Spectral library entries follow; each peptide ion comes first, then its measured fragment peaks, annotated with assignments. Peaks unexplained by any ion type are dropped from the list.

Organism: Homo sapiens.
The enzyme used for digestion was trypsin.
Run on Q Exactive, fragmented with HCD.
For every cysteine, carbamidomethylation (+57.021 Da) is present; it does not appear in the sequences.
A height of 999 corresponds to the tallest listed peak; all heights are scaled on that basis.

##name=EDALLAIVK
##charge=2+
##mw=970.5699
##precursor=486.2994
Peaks
72.082 / 128 (Imm-V)
84.045 / 52 (Imm-E-H2O)
84.082 / 89 (Imm-K-NH3)
86.098 / 999 (Imm-L/I)
88.041 / 31 (Imm-D)
102.057 / 89 (a1)
129.104 / 127 (y1-H2O)
130.088 / 70 (y1-NH3)
147.115 / 203 (y1)
157.136 / 48 (internal AL-CO)
185.131 / 43 (internal AL)
199.183 / 82 (internal LL-CO)
213.164 / 22 (internal IV)
217.085 / 52 (a2)
227.069 / 56 (b2-H2O)
227.178 / 159 (internal LL)
245.080 / 109 (b2)
246.184 / 104 (y2)
298.111 / 24 (b3-H2O)
298.214 / 81 (internal ALL)
316.121 / 26 (b3)
359.272 / 44 (y3)
411.193 / 58 (b4-H2O)
430.307 / 151 (y4)
524.283 / 36 (b5-H2O)
543.397 / 209 (y5)
595.316 / 23 (b6-H2O)
656.477 / 64 (y6)
727.508 / 55 (y7)
Posterior probability: 99%

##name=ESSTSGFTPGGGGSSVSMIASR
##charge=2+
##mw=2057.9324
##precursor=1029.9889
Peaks
175.122 / 34 (y1)
212.107 / 42 (internal PGG)
262.158 / 30 (y2)
333.195 / 66 (y3)
446.278 / 26 (y4)
631.820 / 113 (y14(2+))
664.352 / 59 (y6)
678.287 / 35 (b7-H2O)
682.357 / 55 (y15(2+))
779.331 / 75 (b8-H2O)
797.344 / 44 (b8)
994.507 / 37 (y10)
1020.998 / 24 (precursor-H2O(2+))
1021.481 / 24 (precursor-NH3(2+))
1051.521 / 68 (y11)
1108.560 / 52 (y12)
1165.588 / 83 (y13)
1244.618 / 26 (y14-H2O)
1245.623 / 38 (y14-NH3)
1262.630 / 999 (y14)
1363.680 / 238 (y15)
1510.743 / 33 (y16)
1567.756 / 73 (y17)
1654.781 / 32 (y18)
Posterior probability: 99%